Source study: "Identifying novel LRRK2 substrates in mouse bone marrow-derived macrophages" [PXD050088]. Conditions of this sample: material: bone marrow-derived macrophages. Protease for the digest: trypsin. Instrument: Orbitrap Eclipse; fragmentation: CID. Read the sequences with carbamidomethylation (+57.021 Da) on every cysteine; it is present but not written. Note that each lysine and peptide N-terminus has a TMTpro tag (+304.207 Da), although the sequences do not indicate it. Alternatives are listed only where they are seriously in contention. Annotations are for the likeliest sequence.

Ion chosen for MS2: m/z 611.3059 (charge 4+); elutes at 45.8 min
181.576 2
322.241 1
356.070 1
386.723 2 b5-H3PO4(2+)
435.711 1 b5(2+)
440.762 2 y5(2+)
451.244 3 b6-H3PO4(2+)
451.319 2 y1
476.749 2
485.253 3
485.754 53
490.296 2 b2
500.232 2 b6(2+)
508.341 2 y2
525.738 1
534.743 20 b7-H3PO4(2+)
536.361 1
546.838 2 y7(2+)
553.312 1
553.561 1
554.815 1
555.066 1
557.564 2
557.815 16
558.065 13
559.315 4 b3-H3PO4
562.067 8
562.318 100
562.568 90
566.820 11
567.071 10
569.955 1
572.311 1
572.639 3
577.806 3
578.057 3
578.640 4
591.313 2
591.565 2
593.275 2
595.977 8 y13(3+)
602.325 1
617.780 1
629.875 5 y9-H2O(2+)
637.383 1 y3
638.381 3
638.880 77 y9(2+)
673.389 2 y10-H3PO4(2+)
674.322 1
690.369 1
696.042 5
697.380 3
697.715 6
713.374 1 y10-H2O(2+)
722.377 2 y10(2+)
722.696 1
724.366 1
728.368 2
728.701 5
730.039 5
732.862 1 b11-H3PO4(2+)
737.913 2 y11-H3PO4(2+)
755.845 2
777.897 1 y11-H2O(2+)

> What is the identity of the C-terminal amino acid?
Lysine, K.

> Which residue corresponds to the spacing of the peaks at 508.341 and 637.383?
Taking the difference yields 129.042, in agreement with glutamate (E), residue mass 129.043.

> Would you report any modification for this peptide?
Yes, the peptide bears phosphorylation on S3 and phosphorylation on S7.

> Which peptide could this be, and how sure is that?
QGS[+79.9663]GRES[+79.9663]PSLVSREGK (0.98)